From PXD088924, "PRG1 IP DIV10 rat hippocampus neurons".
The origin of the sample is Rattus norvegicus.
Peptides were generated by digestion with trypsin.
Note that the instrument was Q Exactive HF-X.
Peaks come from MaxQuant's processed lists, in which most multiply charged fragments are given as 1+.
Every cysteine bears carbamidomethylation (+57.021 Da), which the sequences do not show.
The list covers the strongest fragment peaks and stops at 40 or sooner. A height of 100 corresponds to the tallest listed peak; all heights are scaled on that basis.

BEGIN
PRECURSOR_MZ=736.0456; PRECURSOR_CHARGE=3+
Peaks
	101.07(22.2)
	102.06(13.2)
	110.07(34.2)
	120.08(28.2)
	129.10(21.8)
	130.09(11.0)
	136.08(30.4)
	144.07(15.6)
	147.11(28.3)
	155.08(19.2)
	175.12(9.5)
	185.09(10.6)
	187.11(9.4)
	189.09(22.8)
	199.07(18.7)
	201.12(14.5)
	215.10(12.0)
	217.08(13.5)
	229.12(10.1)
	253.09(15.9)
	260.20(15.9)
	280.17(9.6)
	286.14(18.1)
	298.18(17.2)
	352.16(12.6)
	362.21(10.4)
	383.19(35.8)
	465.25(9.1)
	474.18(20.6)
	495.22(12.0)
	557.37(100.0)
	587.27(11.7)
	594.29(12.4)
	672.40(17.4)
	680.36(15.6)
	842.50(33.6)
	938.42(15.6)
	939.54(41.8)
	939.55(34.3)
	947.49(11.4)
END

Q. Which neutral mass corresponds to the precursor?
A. 2205.115 Da = 3 × (m/z − 1.00728).

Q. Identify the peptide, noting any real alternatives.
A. DTQEIVHDLESPGIDPSIIK
Confidence: very high, 99%
Not ruled out: none in contention

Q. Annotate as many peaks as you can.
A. y1 = 147.11, y2 = 260.20, y5 = 557.37, y6 = 672.40, y8 = 842.50, y9 = 939.55, b2 = 217.08, b4 = 474.18, b5 = 587.27, b8 = 938.42, y1-H2O = 129.10, y1-NH3 = 130.09, b2-H2O = 199.07, a2 = 189.09, internal-PG = 155.08, internal-SP = 185.09, internal-SI = 201.12, internal-DL = 229.12, internal-HD = 253.09, internal-PSI-H2O = 280.17, internal-GID = 286.14, internal-PSI = 298.18, internal-VHD = 352.16, internal-IVHD = 465.25, internal-HDLE = 495.22, Q immonium = 101.07, E immonium = 102.06, H immonium = 110.07

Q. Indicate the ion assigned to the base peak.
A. For m/z 557.37, the assignment is y5: the last 5 residues (PSIIK), charge 1+.

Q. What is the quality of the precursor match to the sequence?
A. Calculated m/z: 736.0461; error: -0.7 ppm.

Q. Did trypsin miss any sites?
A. Missed cleavages: none.